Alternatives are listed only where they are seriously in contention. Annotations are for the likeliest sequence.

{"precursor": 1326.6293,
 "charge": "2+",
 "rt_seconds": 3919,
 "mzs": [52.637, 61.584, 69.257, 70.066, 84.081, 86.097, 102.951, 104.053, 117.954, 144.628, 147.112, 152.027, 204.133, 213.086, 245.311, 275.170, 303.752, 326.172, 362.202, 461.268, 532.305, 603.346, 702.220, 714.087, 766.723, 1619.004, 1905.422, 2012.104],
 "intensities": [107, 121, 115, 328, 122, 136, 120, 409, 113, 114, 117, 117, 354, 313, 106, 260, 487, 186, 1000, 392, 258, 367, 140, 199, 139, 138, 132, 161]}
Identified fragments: 147.112 (y1); 204.133 (y2); 275.170 (y3); 362.202 (y4); 461.268 (y5); 532.305 (y6); 603.346 (y7); 213.086 (internal-PD); 326.172 (internal-PDL); 70.066 (immonium P); 84.081 (immonium K-NH3); 86.097 (immonium L/I); 104.053 (immonium M)
Putative peptide: TGMPDLSDDQISGYDNQIVAAVSAGK (90%)
Mods: none; Precursor error: +2.1 ppm; Cleavages seen: 7 of 25; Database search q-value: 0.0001; Source protein: Exopolysaccharide export protein/domain GumC/Wzc1 (GumC) (R53137_KAKDMLNK_00104, A0ABN9YNG7); Residues: 1298-1323; Organism: Fructobacillus tropaeoli; Neutral mass: 2651.244 Da

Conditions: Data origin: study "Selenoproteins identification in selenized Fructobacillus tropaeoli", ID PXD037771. The sample originates from Fructobacillus tropaeoli. Recorded for this sample: strain: CRL 2034; material: cell-free extract; medium: MRSf; time: 24 h growth; extract: size-exclusion chromatography selenium peak fraction, trypsin digest. Protease used: trypsin. These are HCD spectra acquired on Q Exactive HF.